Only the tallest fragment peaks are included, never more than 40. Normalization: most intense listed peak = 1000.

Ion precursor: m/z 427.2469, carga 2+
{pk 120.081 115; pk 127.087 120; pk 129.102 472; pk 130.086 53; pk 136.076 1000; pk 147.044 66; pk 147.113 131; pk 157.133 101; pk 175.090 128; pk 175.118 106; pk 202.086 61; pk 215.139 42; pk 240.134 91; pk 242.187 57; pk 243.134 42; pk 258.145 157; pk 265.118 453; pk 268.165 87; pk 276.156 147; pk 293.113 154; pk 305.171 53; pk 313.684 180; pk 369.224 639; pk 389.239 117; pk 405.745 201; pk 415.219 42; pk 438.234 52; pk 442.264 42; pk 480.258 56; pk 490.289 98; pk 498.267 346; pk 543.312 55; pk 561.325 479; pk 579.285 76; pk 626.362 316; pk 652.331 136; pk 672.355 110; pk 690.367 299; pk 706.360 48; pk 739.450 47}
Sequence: NLKEPPR
Confidence: 0.99
Modifications: none
Precursor mass error: -2.9 ppm
Bond coverage: 5 of 6
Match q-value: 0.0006
From protein: Follistatin-related protein 4 (Fstl4, Q5STE3)
Taxon: Mus musculus
Precursor neutral mass: 852.479 Da
Ion assignments:
{pk 120.081 115 <?>; pk 127.087 120 <?>; pk 129.102 472 <?>; pk 130.086 53 <?>; pk 136.076 1000 <?>; pk 147.044 66 <?>; pk 147.113 131 <?>; pk 157.133 101 <?>; pk 175.090 128 <?>; pk 175.118 106 <y1>; pk 202.086 61 <?>; pk 215.139 42 <?>; pk 240.134 91 <?>; pk 242.187 57 <?>; pk 243.134 42 <?>; pk 258.145 157 <?>; pk 265.118 453 <?>; pk 268.165 87 <?>; pk 276.156 147 <?>; pk 293.113 154 <?>; pk 305.171 53 <y5-NH3^2>; pk 313.684 180 <y5^2>; pk 369.224 639 <y3>; pk 389.239 117 <?>; pk 405.745 201 <?>; pk 415.219 42 <?>; pk 438.234 52 <?>; pk 442.264 42 <?>; pk 480.258 56 <y4-H2O>; pk 490.289 98 <?>; pk 498.267 346 <y4>; pk 543.312 55 <?>; pk 561.325 479 <?>; pk 579.285 76 <?>; pk 626.362 316 <y5>; pk 652.331 136 <?>; pk 672.355 110 <?>; pk 690.367 299 <?>; pk 706.360 48 <?>; pk 739.450 47 <y6>}

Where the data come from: Derived from Mus musculus. The study profiles the protein composition of 80S monosomes purified from nine adult mouse tissues to look for tissue-specific ribosome heterogeneity. It also profiles testes at 1, 2, 3 and 4 weeks after birth to follow ribosome composition during testis development. The sample: material: kidney; time: adult; extract: 80S ribosome (monosome) proteins. Protein cleavage by trypsin. The measurements used Orbitrap Fusion Lumos as the mass spectrometer and HCD for fragmentation.